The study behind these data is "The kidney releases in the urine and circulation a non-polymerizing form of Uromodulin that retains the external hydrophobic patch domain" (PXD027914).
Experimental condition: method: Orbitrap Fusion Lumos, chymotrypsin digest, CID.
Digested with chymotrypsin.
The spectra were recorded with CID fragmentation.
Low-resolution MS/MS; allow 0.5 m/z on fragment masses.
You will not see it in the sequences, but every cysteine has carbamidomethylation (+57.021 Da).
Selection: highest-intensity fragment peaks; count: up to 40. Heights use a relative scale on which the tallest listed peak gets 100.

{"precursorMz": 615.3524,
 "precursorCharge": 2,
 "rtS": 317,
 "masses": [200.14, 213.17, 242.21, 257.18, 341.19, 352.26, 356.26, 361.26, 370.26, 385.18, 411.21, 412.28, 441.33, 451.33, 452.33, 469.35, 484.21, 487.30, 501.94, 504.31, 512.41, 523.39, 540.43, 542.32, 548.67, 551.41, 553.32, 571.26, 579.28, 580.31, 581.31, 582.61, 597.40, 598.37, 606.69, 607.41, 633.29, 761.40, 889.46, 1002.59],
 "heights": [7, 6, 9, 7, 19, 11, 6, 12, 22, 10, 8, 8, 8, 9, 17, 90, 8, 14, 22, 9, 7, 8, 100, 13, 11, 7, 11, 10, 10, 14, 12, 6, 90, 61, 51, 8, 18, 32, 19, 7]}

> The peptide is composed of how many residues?
Residue count: 10.

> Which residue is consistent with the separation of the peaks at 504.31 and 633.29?
Taking the difference yields 128.98, in agreement with glutamate (E), residue mass 129.04.

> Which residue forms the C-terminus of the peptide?
The residue is glutamine (Q).

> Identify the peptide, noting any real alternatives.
{"NIIKKESNRQ": 0.99}

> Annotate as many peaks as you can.
200.14 a2, 341.19 b3, 441.33 a4, 451.33 b4-H2O, 452.33 b4-NH3, 469.35 b4, 487.30 y4-NH3, 501.94 y8++, 504.31 y4, 542.32 b9++, 580.31 b5-NH3, 597.40 b5, 606.69 parent-H2O++, 633.29 y5, 761.40 y6, 889.46 y7, 1002.59 y8

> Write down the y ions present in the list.
y4, y5, y6, y7 and y8.

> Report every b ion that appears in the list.
b3, b4, b5 and b9.

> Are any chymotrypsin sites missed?
There are none.